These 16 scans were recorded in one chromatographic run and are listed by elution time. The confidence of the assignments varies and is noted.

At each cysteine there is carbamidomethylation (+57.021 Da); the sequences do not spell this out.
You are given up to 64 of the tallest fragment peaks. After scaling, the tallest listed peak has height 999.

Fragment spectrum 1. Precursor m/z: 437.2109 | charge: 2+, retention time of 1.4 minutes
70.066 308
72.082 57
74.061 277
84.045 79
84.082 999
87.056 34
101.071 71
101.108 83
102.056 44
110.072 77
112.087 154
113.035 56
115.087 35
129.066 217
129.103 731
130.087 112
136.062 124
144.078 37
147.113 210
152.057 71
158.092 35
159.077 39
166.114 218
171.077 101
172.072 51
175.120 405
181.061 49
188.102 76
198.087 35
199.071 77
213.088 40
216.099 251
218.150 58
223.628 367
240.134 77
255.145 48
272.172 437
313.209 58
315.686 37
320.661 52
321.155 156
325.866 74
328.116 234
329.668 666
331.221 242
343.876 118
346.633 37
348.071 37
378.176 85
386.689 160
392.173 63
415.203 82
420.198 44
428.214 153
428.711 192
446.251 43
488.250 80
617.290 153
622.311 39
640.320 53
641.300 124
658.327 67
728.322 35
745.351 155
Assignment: TNPDDRR (0.99)
Mods: none
Monoisotopic mass: 872.4100 Da
Share of listed intensity explained: 38%
Protein: Thymidylate synthase (TYMS, P04818)
Order not fixed by the main ion series: P3-D4
Interpreted peaks: 329.668 y(5)^2, 175.120 y(1), 70.066 immonium P, 74.061 a(1), 216.099 b(2), 331.221 y(2), 328.116 internal-PDD, 386.689 y(6)^2, 321.155 y(5)-NH3^2, 112.087 immonium R-NH3, 641.300 y(5)-NH3, 378.176 y(6)-NH3^2, 199.071 b(2)-NH3, 188.102 a(2), 658.327 y(5), 313.209 y(2)-H2O, 640.320 y(5)-H2O, 320.661 y(5)-H2O^2, 446.251 y(3), 198.087 b(2)-H2O, 158.092 y(1)-NH3, 87.056 immonium N

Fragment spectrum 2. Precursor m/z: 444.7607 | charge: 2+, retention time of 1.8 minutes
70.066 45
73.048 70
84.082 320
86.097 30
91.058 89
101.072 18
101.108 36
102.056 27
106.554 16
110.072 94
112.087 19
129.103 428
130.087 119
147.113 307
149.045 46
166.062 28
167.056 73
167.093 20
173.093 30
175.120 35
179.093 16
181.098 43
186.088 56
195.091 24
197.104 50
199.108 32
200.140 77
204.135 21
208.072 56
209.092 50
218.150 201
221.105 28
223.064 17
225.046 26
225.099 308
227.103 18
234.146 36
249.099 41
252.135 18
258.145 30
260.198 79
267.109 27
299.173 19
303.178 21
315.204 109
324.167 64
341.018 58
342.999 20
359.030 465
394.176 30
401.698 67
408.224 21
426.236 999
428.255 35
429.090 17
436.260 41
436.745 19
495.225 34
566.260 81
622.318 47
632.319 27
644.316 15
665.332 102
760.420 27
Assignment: KKQDELK (0.75)
Interpreted peaks: 129.103 y(1)-H2O, 84.082 immonium K-NH3, 147.113 y(1), 130.087 y(1)-NH3, 260.198 y(2), 101.108 a(1), 86.097 immonium L/I, 760.420 y(6), 102.056 immonium E, 632.319 y(5), 101.072 immonium Q

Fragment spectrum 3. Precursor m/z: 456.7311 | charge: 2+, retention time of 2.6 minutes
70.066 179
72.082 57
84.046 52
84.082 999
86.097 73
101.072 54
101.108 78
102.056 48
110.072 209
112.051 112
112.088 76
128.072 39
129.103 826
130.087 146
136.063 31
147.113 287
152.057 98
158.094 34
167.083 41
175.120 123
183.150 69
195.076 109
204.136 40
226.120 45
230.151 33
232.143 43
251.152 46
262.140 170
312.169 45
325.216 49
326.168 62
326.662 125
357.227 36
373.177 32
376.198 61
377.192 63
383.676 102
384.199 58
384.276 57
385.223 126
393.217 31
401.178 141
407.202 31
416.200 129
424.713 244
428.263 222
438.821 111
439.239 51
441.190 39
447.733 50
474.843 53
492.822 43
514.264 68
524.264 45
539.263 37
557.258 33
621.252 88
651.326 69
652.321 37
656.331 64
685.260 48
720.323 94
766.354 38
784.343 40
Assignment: REDIHDK (0.95)
Mods: none
Monoisotopic mass: 911.4461 Da
Share of listed intensity explained: 52%
Protein: Epithelial membrane protein 2 (EMP2, P54851)
Order not fixed by the main ion series: R1-D3
Interpreted peaks: 84.082 immonium K-NH3, 129.103 y(1)-H2O, 147.113 y(1), 110.072 immonium H, 262.140 y(2), 130.087 y(1)-NH3, 401.178 b(3), 383.676 b(6)^2, 101.108 immonium K, 112.088 immonium R-NH3, 86.097 immonium L/I, 651.326 b(5), 514.264 b(4), 326.168 b(5)^2, 84.046 immonium E-H2O, 447.733 precursor-H2O^2, 102.056 immonium E, 766.354 b(6), 373.177 a(3)

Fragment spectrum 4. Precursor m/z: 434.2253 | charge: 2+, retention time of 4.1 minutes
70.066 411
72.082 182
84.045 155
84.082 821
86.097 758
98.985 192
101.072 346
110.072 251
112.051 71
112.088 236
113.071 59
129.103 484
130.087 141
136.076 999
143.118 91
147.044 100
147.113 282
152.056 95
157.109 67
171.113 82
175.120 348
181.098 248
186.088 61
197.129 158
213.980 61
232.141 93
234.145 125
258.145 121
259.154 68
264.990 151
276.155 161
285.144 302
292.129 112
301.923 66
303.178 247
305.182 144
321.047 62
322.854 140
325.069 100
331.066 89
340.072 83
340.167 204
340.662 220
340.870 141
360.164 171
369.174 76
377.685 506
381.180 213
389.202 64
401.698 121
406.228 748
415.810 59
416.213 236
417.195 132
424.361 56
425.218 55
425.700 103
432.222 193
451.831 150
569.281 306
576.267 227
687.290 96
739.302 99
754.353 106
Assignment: LGQHEQR (0.99)
Mods: none
Monoisotopic mass: 866.4359 Da
Share of listed intensity explained: 34%
Protein: Ankyrin repeat domain-containing protein 54 (ANKRD54, Q6NXT1)
Order not fixed by the main ion series: none
Interpreted peaks: 86.097 immonium L/I, 377.685 y(6)^2, 175.120 y(1), 101.072 immonium Q, 569.281 y(4), 285.144 y(4)^2, 110.072 immonium H, 303.178 y(2), 112.088 immonium R-NH3, 340.662 y(5)-NH3^2, 340.167 y(5)-H2O^2, 432.222 y(3), 84.045 immonium E-H2O, 143.118 a(2), 171.113 b(2), 369.174 y(6)-NH3^2, 157.109 y(1)-H2O, 425.218 precursor-H2O^2

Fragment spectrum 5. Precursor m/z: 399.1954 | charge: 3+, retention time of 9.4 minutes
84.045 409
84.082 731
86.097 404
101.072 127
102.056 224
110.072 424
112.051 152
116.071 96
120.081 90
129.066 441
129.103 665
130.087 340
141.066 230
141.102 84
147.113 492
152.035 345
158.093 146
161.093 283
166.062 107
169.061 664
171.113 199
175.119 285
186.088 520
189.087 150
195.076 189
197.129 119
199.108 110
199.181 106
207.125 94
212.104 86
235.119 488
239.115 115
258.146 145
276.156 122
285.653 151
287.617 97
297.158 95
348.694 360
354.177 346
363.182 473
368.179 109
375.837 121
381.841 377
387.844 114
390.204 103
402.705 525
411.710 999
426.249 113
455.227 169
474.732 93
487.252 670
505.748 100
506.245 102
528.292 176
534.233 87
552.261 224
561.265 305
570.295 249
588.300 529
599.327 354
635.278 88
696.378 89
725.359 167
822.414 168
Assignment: GQTSPHTPNEK (0.99)
Mods: none
Monoisotopic mass: 1194.5629 Da
Share of listed intensity explained: 67%
Protein: Prolyl 3-hydroxylase 1 (P3H1, Q32P28)
Order not fixed by the main ion series: G1-Q2, P8-N9
Interpreted peaks: 411.710 y(7)^2, 84.082 immonium K-NH3, 487.252 y(4), 129.103 y(1)-H2O, 169.061 b(2)-NH3, 588.300 y(5), 402.705 y(7)-H2O^2, 186.088 b(2), 147.113 y(1), 235.119 internal-PH, 363.182 y(6)^2, 110.072 immonium H, 84.045 immonium E-H2O, 354.177 y(6)-H2O^2, 130.087 y(1)-NH3, 561.265 y(10)-NH3^2, 161.093 internal-TS-CO, 570.295 y(5)-H2O, 102.056 immonium E, 171.113 internal-TP-CO, 455.227 y(8)^2, 822.414 y(7), 725.359 y(6), 189.087 internal-TS, 158.093 a(2), 258.146 y(2)-H2O, 101.072 immonium Q, 276.156 y(2), 239.115 internal-HT, 199.108 internal-TP, 505.748 y(9)^2, 207.125 internal-PH-CO, 212.104 internal-PN

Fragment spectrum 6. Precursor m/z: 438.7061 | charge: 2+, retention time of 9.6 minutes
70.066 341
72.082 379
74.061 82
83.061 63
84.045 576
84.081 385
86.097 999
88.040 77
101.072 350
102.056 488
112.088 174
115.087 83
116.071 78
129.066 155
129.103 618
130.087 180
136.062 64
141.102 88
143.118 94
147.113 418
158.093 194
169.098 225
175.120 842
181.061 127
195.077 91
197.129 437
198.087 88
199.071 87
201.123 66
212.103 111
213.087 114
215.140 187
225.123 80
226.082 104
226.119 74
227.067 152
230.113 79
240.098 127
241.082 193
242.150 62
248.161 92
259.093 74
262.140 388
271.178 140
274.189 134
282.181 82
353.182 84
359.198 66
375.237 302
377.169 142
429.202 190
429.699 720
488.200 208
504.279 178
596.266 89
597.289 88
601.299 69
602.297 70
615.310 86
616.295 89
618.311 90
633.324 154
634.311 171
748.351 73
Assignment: QDEETVR (0.99)
Mods: none
Monoisotopic mass: 875.3985 Da
Share of listed intensity explained: 40%
Protein: Switch-associated protein 70 (SWAP70, Q9UH65)
Order not fixed by the main ion series: none
Interpreted peaks: 175.120 y(1), 429.699 precursor-H2O^2, 84.045 immonium E-H2O, 102.056 immonium E, 72.082 immonium V, 101.072 a(1), 375.237 y(3), 158.093 y(1)-NH3, 504.279 y(4), 112.088 immonium R-NH3, 633.324 y(5), 227.067 b(2)-NH3, 274.189 y(2), 226.082 b(2)-H2O, 616.295 y(5)-NH3, 615.310 y(5)-H2O, 74.061 immonium T, 88.040 immonium D, 748.351 y(6)

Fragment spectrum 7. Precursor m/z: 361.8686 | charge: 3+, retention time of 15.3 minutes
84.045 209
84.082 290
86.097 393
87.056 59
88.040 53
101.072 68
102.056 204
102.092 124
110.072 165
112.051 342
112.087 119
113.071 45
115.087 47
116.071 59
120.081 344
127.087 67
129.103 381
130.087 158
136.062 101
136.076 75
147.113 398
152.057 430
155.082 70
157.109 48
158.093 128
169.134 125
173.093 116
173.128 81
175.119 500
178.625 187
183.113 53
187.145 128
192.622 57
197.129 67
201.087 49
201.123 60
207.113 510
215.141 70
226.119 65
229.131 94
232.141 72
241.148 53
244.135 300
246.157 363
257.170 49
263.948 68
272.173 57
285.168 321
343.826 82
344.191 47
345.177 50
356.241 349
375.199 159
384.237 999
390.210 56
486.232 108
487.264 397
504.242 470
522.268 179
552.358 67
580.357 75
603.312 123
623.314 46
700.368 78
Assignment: RQVPVEEAR (0.99)
Mods: none
Monoisotopic mass: 1082.5833 Da
Share of listed intensity explained: 42%
Protein: Ras-related protein Ral-B (RALB, P11234)
Order not fixed by the main ion series: R1-Q2
Interpreted peaks: 384.237 b(3), 175.119 y(1), 504.242 y(4), 246.157 y(2), 356.241 a(3), 285.168 b(2), 84.045 immonium E-H2O, 102.056 immonium E, 375.199 y(3), 158.093 y(1)-NH3, 603.312 y(5), 112.087 immonium R-NH3, 486.232 y(4)-H2O, 229.131 y(2)-NH3, 700.368 y(6), 580.357 b(5), 232.141 b(4)-H2O^2, 101.072 immonium Q, 192.622 b(3)^2, 241.148 b(4)^2, 257.170 a(2), 157.109 y(1)-H2O

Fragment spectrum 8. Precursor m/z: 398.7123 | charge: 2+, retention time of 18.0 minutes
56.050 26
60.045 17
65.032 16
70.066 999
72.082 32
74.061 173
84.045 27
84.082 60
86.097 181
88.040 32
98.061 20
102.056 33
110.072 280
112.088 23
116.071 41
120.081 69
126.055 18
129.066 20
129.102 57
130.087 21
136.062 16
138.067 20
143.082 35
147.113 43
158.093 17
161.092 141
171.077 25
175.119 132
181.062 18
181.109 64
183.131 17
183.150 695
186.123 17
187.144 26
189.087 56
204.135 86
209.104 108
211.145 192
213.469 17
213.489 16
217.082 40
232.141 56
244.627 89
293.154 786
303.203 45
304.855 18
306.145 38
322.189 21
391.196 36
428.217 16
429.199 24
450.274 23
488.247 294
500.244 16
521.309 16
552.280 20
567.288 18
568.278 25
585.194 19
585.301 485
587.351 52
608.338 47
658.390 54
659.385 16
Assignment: TSSAFVGK (0.90)
Mods: none
Monoisotopic mass: 795.4127 Da
Share of listed intensity explained: 15%
Protein: 26S proteasome non-ATPase regulatory subunit 1 (PSMD1, Q99460)
Order not fixed by the main ion series: T1-S2
Interpreted peaks: 74.061 a(1), 161.092 a(2), 204.135 y(2), 120.081 immonium F, 84.082 immonium K-NH3, 129.102 y(1)-H2O, 189.087 b(2), 608.338 y(6), 303.203 y(3), 147.113 y(1), 72.082 immonium V, 171.077 b(2)-H2O, 450.274 y(4), 130.087 y(1)-NH3, 186.123 y(2)-H2O, 60.045 immonium S, 521.309 y(5)

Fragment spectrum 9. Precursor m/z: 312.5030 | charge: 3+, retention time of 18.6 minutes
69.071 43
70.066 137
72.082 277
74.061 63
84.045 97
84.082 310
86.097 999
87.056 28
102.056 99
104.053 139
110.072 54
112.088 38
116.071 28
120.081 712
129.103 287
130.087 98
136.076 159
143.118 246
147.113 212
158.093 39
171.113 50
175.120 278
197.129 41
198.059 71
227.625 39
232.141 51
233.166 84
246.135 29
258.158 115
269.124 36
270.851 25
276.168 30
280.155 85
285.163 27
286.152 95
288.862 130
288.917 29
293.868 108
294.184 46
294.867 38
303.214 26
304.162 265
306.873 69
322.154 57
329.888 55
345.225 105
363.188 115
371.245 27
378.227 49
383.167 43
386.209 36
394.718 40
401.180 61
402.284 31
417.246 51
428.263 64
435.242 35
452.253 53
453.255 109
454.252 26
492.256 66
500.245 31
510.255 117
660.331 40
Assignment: FKNELER (0.98)
Mods: none
Monoisotopic mass: 934.4872 Da
Share of listed intensity explained: 47%
Order not fixed by the main ion series: N3-E4
Interpreted peaks: 86.097 immonium L/I, 120.081 immonium F, 84.082 immonium K-NH3, 175.120 y(1), 304.162 y(2), 258.158 b(2)-H2O, 102.056 immonium E, 84.045 immonium E-H2O, 286.152 y(2)-H2O, 322.154 y(5)-NH3^2, 417.246 y(3), 660.331 y(5), 394.718 y(6)^2, 158.093 y(1)-NH3, 112.088 immonium R-NH3, 386.209 y(6)-NH3^2, 276.168 b(2), 87.056 immonium N

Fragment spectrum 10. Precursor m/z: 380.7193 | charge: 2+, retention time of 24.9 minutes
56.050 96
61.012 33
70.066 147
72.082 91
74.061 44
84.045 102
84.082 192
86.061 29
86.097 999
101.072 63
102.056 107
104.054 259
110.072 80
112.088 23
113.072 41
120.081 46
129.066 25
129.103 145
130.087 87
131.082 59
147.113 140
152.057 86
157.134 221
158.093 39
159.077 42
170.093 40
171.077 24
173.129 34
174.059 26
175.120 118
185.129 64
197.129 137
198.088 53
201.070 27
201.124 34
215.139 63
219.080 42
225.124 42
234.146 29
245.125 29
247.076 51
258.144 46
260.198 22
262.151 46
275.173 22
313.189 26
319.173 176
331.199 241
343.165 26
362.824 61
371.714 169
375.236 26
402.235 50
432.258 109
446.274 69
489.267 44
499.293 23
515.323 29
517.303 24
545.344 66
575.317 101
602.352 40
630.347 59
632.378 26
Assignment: QSLLGSR (0.99)
Mods: none
Monoisotopic mass: 759.4239 Da
Share of listed intensity explained: 38%
Protein: Rho guanine nucleotide exchange factor 2 (ARHGEF2, Q92974)
Order not fixed by the main ion series: none
Interpreted peaks: 86.097 immonium L/I, 319.173 y(3), 371.714 precursor-H2O^2, 175.120 y(1), 432.258 y(4), 84.045 immonium Q-NH3, 545.344 y(5), 101.072 a(1), 198.088 b(2)-H2O, 258.144 internal-LGS, 262.151 y(2), 158.093 y(1)-NH3, 245.125 y(2)-NH3, 632.378 y(6), 112.088 immonium R-NH3, 499.293 b(5)

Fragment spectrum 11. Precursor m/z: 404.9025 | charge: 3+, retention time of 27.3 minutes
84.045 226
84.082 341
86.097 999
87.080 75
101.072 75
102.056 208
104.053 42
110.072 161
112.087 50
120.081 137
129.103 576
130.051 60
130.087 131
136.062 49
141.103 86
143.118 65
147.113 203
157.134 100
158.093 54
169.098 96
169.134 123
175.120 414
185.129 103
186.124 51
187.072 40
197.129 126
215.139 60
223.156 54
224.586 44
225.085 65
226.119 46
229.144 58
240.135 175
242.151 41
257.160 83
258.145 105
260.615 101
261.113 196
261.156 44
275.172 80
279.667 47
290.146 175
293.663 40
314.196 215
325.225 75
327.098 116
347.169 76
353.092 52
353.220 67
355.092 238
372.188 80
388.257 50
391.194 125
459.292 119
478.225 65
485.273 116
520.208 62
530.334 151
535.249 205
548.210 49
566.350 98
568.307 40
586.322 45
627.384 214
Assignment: GKGEITPAAIQK (0.99)
Mods: none
Monoisotopic mass: 1211.6874 Da
Share of listed intensity explained: 55%
Protein: Protein SSXT (SS18, Q15532)
Order not fixed by the main ion series: G1-K2, G3-E4
Interpreted peaks: 86.097 immonium L/I, 129.103 y(1)-H2O, 84.082 immonium K-NH3, 84.045 immonium E-H2O, 314.196 y(6)^2, 627.384 y(6), 102.056 immonium E, 147.113 y(1), 240.135 internal-PAA, 530.334 y(5), 130.087 y(1)-NH3, 459.292 y(4), 485.273 b(5), 258.145 y(2)-NH3, 169.098 b(2)-NH3, 257.160 y(2)-H2O, 372.188 b(4), 275.172 y(2), 101.072 immonium Q, 353.220 internal-PAAI, 186.124 b(2), 388.257 y(3), 226.119 b(3)-NH3, 586.322 b(6), 293.663 b(6)^2, 568.307 b(6)-H2O

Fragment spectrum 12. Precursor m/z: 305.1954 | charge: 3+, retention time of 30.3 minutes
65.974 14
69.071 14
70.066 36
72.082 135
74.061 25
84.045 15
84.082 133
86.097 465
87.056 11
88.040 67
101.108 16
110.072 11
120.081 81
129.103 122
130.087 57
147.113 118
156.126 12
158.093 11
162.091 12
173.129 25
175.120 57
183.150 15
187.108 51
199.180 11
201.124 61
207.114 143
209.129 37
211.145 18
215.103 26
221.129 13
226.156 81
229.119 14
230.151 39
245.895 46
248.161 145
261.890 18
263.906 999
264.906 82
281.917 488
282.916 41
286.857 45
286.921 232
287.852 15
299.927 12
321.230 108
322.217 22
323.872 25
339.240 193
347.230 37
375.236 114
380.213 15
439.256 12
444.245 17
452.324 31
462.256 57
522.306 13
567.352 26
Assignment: KPILDVTK (0.90)
Mods: none
Monoisotopic mass: 912.5644 Da
Share of listed intensity explained: 44%
Order not fixed by the main ion series: K1-P2
Interpreted peaks: 86.097 immonium L/I, 339.240 b(3), 248.161 y(2), 72.082 immonium V, 84.082 immonium K-NH3, 129.103 y(1)-H2O, 147.113 y(1), 375.236 b(7)-H2O^2, 321.230 b(3)-H2O, 226.156 b(2), 88.040 immonium D, 130.087 y(1)-NH3, 462.256 y(4), 230.151 y(2)-H2O, 347.230 y(3), 209.129 b(2)-NH3, 70.066 immonium P, 452.324 b(4), 567.352 b(5), 74.061 y(1)^2, 322.217 b(3)-NH3, 444.245 y(4)-H2O, 101.108 a(1), 439.256 internal-PILD

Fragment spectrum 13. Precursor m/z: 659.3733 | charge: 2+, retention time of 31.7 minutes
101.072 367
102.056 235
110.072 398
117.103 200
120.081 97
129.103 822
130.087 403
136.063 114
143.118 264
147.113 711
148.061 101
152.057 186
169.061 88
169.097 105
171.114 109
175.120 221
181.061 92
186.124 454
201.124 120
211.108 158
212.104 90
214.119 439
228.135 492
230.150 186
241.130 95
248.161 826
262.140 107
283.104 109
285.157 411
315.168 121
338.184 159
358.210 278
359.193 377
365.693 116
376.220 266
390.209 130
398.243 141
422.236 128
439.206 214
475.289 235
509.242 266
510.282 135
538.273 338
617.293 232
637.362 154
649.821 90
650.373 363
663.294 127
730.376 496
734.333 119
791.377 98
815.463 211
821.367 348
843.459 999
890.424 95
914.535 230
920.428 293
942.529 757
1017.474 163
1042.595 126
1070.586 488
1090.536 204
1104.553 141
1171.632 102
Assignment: TRTEELIVQTK (0.99)
Mods: none
Monoisotopic mass: 1316.7300 Da
Share of listed intensity explained: 57%
Protein: Neurolysin, mitochondrial (NLN, Q9BYT8)
Order not fixed by the main ion series: T1-E5
Interpreted peaks: 843.459 b(7), 248.161 y(2), 129.103 y(1)-H2O, 942.529 b(8), 147.113 y(1), 730.376 b(6), 228.135 internal-VQ, 1070.586 b(9), 130.087 y(1)-NH3, 359.193 y(3)-NH3, 101.072 immonium Q, 650.373 precursor-H2O^2, 358.210 y(3)-H2O, 376.220 y(3), 102.056 immonium E, 475.289 y(4), 617.293 b(5), 914.535 a(8), 815.463 a(7), 230.150 y(2)-H2O, 422.236 b(7)^2, 1042.595 a(9), 365.693 b(6)^2, 1171.632 b(10), 241.130 b(2)-NH3

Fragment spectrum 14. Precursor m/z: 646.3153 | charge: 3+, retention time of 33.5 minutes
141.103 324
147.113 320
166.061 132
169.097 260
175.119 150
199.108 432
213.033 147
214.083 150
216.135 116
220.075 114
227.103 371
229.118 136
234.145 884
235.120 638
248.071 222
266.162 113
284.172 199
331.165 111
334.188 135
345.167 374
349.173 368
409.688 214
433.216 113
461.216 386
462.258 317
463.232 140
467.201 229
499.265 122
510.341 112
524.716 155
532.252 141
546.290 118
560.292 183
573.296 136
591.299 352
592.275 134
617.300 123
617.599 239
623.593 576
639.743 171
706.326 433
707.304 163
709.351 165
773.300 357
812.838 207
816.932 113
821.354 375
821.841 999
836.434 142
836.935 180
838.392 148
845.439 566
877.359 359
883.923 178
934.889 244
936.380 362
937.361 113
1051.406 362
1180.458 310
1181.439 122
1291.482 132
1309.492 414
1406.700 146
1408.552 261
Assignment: SCGSSSHENRPLDLLHK (0.90)
Mods: only the fixed ones
Monoisotopic mass: 1935.9221 Da
Share of listed intensity explained: 13%
Protein: E3 ubiquitin-protein ligase HUWE1 (HUWE1, Q7Z6Z7)
Order not fixed by the main ion series: S1-C2, S4-D13
Interpreted peaks: 845.439 y(15)^2, 147.113 y(1), 248.071 b(2), 284.172 y(2), 836.935 y(15)-H2O^2 isotope, 836.434 y(15)-H2O^2, 220.075 a(2), 816.932 y(14)^2, 266.162 y(2)-H2O, 510.341 y(4)
Another precursor seems to contribute: APEPHVEEDDDDELDSK, 3+, precursor 647.27. Ions: 169.097 b(2), 234.145 y(2), 349.173 y(3), 462.258 y(4), 532.252 b(5), 591.299 y(5), 706.326 y(6), 821.354 y(7), 936.380 y(8), 1051.406 y(9), 1180.458 y(10), 1309.492 y(11)

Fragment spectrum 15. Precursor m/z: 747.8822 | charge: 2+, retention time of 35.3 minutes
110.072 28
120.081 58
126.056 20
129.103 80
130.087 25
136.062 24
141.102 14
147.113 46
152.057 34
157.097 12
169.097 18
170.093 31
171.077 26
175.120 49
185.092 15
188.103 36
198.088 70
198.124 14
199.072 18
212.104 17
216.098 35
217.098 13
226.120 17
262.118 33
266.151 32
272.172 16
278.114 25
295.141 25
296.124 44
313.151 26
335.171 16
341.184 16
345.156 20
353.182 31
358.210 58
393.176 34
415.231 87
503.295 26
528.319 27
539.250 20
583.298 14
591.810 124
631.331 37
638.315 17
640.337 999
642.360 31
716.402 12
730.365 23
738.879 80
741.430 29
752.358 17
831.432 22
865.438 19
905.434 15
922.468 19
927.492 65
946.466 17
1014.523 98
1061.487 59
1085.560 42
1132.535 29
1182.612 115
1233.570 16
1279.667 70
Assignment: QSPPASGEVNLGPNK (0.99)
Mods: none
Monoisotopic mass: 1493.7474 Da
Share of listed intensity explained: 78%
Protein: RILP-like protein 2 (RILPL2, Q969X0)
Order not fixed by the main ion series: Q1-S2, G7-E8, P13-N14
Interpreted peaks: 640.337 y(13)^2, 591.810 y(12)^2, 1182.612 y(12), 1014.523 y(10), 415.231 y(4), 738.879 precursor-H2O^2, 129.103 y(1)-H2O, 198.088 b(2)-H2O, 1279.667 y(13), 927.492 y(9), 358.210 y(3), 147.113 y(1), 296.124 b(3)-NH3, 1085.560 y(11), 631.331 y(13)-H2O^2, 188.103 a(2), 216.098 b(2), 393.176 b(4)-NH3, 266.151 internal-PPA, 353.182 internal-SPPA, 642.360 y(6), 741.430 y(7), 528.319 y(5), 313.151 b(3), 295.141 b(3)-H2O, 130.087 y(1)-NH3, 539.250 internal-PPASGE, 199.072 b(2)-NH3, 169.097 internal-PA, 212.104 internal-PN, 341.184 y(3)-NH3, 185.092 internal-SP, 141.102 internal-PA-CO, 583.298 y(12)-NH3^2, 157.097 internal-SP-CO

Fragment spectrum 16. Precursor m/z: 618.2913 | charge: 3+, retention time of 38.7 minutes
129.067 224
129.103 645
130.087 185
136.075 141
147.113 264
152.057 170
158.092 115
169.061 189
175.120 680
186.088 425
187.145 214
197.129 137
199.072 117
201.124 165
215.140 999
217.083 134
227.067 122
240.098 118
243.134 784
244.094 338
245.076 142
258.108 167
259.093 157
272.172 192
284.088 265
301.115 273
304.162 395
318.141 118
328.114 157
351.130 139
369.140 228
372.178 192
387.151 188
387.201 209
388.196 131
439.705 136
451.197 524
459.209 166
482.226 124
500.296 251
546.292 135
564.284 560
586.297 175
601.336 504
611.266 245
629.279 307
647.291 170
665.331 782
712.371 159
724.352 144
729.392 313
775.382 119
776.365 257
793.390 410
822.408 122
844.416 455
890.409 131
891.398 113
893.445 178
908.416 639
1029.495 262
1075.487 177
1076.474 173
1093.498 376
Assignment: LEESSTIGQDQTLM(ox)ER (0.99)
Mods: oxidation on M14
Monoisotopic mass: 1851.8520 Da
Share of listed intensity explained: 66%
Protein: SRSF protein kinase 1 (SRPK1, Q96SB4)
Order not fixed by the main ion series: L1-E2, S5-T6, G8-Q9
Interpreted peaks: 215.140 a(2), 243.134 b(2), 665.331 y(5), 175.120 y(1), 908.416 y(7), 564.284 y(4), 451.197 y(3), 601.336 y(5)-CH4SO, 844.416 y(7)-CH4SO, 186.088 internal-GQ, 793.390 y(6), 304.162 y(2), 1093.498 y(9), 244.094 internal-QD, 729.392 y(6)-CH4SO, 629.279 b(6)-H2O, 301.115 internal-GQD, 1029.495 y(9)-CH4SO, 776.365 y(6)-NH3, 387.201 y(3)-CH4SO, 372.178 b(3), 1075.487 y(9)-H2O, 1076.474 y(9)-NH3, 647.291 b(6), 459.209 b(4), 259.093 internal-EE, 217.083 internal-ES, 388.196 y(6)-H2O^2, 890.409 y(7)-H2O, 775.382 y(6)-H2O, 199.072 internal-ES-H2O, 158.092 y(1)-NH3, 891.398 y(7)-NH3

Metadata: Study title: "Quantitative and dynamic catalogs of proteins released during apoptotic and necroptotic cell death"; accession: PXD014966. The sample was obtained from Homo sapiens. Experimental condition: treatment: vehicle (DMSO); time: 7 h; method: label-free. Proteins were digested with trypsin. Fragmentation | HCD.